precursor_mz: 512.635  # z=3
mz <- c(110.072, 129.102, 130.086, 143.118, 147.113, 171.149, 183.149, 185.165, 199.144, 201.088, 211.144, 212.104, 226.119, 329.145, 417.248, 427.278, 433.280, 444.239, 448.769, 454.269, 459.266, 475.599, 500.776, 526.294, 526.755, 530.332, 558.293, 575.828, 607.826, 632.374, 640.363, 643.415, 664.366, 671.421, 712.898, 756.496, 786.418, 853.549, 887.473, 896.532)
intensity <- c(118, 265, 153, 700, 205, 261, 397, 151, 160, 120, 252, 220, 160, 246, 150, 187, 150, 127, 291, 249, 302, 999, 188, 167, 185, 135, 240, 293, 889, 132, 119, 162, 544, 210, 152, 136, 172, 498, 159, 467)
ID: VVAEQIPQLVQGVR, fairly confident, 90%
Elemental formula: C68H118N20O20 | Calculated mass: 1534.8831 Da | Bonds covered: 4 of 13 | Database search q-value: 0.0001
Peak labels:
mz,ion
171.149,a2
199.144,b2
448.769,y8^2+
459.266,y4
640.363,b6
671.421,y6
896.532,y8

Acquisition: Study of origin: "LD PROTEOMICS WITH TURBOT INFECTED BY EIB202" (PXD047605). In terms of species, the sample is from Scophthalmus maximus. Experimental condition: material: liver lipid droplets; time: 48 hours post-injection; treatment: PBS injection (control). Protease for the digest: trypsin. The instrument was Q Exactive HF, and the fragmentation method was HCD.